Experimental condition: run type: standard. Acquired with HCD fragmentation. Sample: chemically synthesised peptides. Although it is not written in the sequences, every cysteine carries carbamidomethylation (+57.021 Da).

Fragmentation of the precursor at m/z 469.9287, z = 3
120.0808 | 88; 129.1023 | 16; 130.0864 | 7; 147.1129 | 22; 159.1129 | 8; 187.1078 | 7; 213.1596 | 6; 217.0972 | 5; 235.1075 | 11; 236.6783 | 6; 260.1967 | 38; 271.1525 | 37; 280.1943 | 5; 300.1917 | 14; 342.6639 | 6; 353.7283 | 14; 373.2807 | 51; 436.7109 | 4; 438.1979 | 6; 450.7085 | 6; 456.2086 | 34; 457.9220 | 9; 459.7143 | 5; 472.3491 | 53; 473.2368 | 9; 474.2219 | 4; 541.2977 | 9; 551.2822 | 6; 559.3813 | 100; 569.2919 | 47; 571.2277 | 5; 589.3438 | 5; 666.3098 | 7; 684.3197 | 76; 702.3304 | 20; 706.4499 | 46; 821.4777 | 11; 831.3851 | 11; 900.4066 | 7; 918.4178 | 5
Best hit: ETKDIDFSVILK
Certainty: 99%
Calculated monoisotopic mass: 1406.7657 Da
Mass error: -1.0 ppm
Intensity explained: 87%
Bonds covered: 9 of 11
Observed mass: 1406.764 Da
Stretches of unproven order: E1-T2, K3-D4
Peaks accounted for: 120.08 is immonium F; 129.10 is y1-H2O; 130.09 is y1-NH3; 147.11 is y1; 159.11 is internal SV-CO; 187.11 is internal SV; 213.16 is internal VI; 217.10 is internal FS-H2O; 235.11 is internal FS; 236.68 is y4++; 260.20 is y2; 280.19 is y5++; 300.19 is internal SVI; 342.66 is b6-H2O++; 353.73 is y6++; 373.28 is y3; 456.21 is b4-H2O; 459.71 is b8-H2O++; 472.35 is y4; 474.22 is b4; 559.38 is y5; 569.29 is b5-H2O; 589.34 is y10++; 684.32 is b6-H2O; 702.33 is b6; 706.45 is y6; 821.48 is y7; 831.39 is b7-H2O; 918.42 is b8-H2O